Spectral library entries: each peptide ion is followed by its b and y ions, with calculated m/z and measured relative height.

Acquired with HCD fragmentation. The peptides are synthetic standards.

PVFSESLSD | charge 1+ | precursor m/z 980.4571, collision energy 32
197.1284[1000] (b2)
221.0768[130] (y2)
344.1969[470] (b3)
431.2289[350] (b4)
560.2715[380] (b5)
647.3035[570] (b6)

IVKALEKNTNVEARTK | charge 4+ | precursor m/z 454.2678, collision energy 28
147.1128[30] (y1)
213.1598[240] (b2)
238.1530[230] (y4 2+)
248.1605[10] (y2)
302.6743[50] (y5 2+)
352.2085[90] (y6 2+)
371.2205[50] (b10 3+)
387.5509[40] (y10 3+)
391.7604[10] (b7 2+)
404.2616[30] (y3)
409.2299[40] (y7 2+)
412.2918[40] (b4)
430.5651[10] (y11 3+)
448.7818[10] (b8 2+)
459.7538[90] (y8 2+)
468.2598[30] (y12 3+)
475.2987[310] (y4)
491.9388[150] (y13 3+)
499.3057[20] (b9 2+)
516.7753[150] (y9 2+)
522.9703[40] (b14 3+)
525.3759[20] (b5)
534.6371[1000] (y14 3+)
556.3271[150] (b10 2+)
556.6528[20] (b15 3+)
567.6600[470] (y15 3+)
580.8228[70] (y10 2+)
604.3413[300] (y5)
605.8613[40] (b11 2+)
645.3441[60] (y11 2+)
654.4185[20] (b6)
701.8860[80] (y12 2+)
703.4097[60] (y6)
737.4046[280] (y13 2+)
801.4521[10] (y14 2+)
817.4526[20] (y7)

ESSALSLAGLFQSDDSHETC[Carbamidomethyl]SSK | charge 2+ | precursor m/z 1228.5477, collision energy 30
321.1768[90] (y3)
375.1510[330] (b4)
481.2075[310] (y4)
488.2351[160] (b5)
575.2672[130] (b6)
582.2552[450] (y5)
711.2978[330] (y6)
764.3044[180] (y13 2+)
816.4098[130] (b9)
848.3567[180] (y7)
849.3572[180] (y15 2+)
884.8758[130] (y16 2+)
935.3887[780] (y8)
941.4178[410] (y17 2+)
984.9338[340] (y18 2+)
1041.4758[190] (y19 2+)
1050.4156[400] (y9)
1165.4426[310] (y10)
1252.4746[770] (y11)
1380.5332[350] (y12)
1527.6017[1000] (y13)
1697.7072[800] (y15)
1768.7443[180] (y16)

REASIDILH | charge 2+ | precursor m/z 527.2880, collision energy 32
156.0768[1000] (y1)
269.1608[160] (y2)
336.6692[20] (b6 2+)
382.2449[40] (y3)
444.2201[20] (b4)
557.3042[30] (b5)
672.3311[780] (b6)
785.4152[410] (b7)
898.4993[480] (b8)

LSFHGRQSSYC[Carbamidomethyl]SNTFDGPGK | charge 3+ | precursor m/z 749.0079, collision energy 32
147.1128[140] (y1)
201.1234[130] (b2)
204.1343[100] (y2)
301.1870[280] (y3)
358.2085[1000] (y4)
473.2354[210] (y5)
485.2507[80] (b4)
500.7516[150] (b9 2+)
541.7322[30] (y10 2+)
582.2833[100] (b10 2+)
620.3038[150] (y6)
623.2639[20] (y11 2+)
662.2986[140] (b11 2+)
705.8146[40] (b12 2+)
721.3515[150] (y7)
762.8361[110] (b13 2+)
813.3599[100] (b14 2+)
835.3945[150] (y8)
852.3757[40] (y15 2+)
880.8865[520] (y16 2+)
886.8941[40] (b15 2+)
922.4265[350] (y9)
944.4076[200] (b16 2+)
949.4160[370] (y17 2+)
972.9183[60] (b17 2+)
1000.4959[70] (b9)
1022.9501[160] (y18 2+)
1066.4662[110] (y19 2+)
1082.4572[200] (y10)
1163.5592[70] (b10)

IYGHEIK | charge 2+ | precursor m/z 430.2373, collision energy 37
147.1128[500] (y1)
260.1969[290] (y2)
263.6528[120] (y4 2+)
277.1547[60] (b2)
292.1635[90] (y5 2+)
373.6952[120] (y6 2+)
389.2395[320] (y3)
471.2350[60] (b4)
526.2984[340] (y4)
583.3198[1000] (y5)
600.2776[620] (b5)
746.3832[780] (y6)

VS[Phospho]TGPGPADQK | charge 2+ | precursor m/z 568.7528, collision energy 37
147.1128[150] (y1)
267.0740[70] (b2)
275.1714[440] (y2)
279.6477[40] (y5 2+)
308.1585[30] (y6 2+)
356.6848[630] (y7 2+)
385.1956[140] (y8 2+)
390.1983[220] (y3)
461.2354[80] (y4)
558.2882[660] (y5)
615.3097[510] (y6)
676.2702[20] (b7)
712.3624[1000] (y7)
769.3839[610] (y8)
870.4316[100] (y9)